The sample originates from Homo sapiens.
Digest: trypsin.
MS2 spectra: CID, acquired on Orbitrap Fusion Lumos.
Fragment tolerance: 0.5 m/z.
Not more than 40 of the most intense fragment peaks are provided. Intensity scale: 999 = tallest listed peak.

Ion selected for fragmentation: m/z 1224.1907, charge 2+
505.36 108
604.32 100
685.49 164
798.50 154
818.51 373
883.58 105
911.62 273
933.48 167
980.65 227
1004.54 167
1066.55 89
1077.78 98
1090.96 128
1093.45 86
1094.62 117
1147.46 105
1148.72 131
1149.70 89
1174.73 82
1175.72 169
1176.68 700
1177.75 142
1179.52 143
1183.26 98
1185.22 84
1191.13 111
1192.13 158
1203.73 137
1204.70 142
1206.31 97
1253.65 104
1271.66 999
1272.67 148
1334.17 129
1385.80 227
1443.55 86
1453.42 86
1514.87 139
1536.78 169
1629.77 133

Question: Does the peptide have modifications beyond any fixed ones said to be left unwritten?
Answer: Yes, this peptide has a TMT 6/10/11-plex tag on the N-terminus, trioxidation on C6 and a TMT 6/10/11-plex tag on K17.

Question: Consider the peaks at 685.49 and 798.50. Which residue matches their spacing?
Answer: The gap comes to 113.01. The residue that fits is leucine or isoleucine (L/I), residue mass 113.08.

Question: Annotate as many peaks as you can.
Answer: y10 1271.66; b7 1176.68; y5 818.51; b5 911.62; y11 1385.80; y12 1536.78; y7 1004.54; y6 933.48; b3 685.49; b4 798.50; y10 13C 1272.67; b7 13C 1177.75; b11 1514.87; b12 1629.77; a7 1148.72; y2 505.36; a5 883.58; y3 604.32; y9 1174.73

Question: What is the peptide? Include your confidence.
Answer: [TMT6plex]-RWLLLC[Trioxidation]NPGLADTIVEK[TMT6plex] [strong]

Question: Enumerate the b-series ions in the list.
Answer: b3, b4, b5, b7, b11 and b12.

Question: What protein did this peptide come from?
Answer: Glycogen phosphorylase, brain form (PYGB, P11216), residues 491 to 507.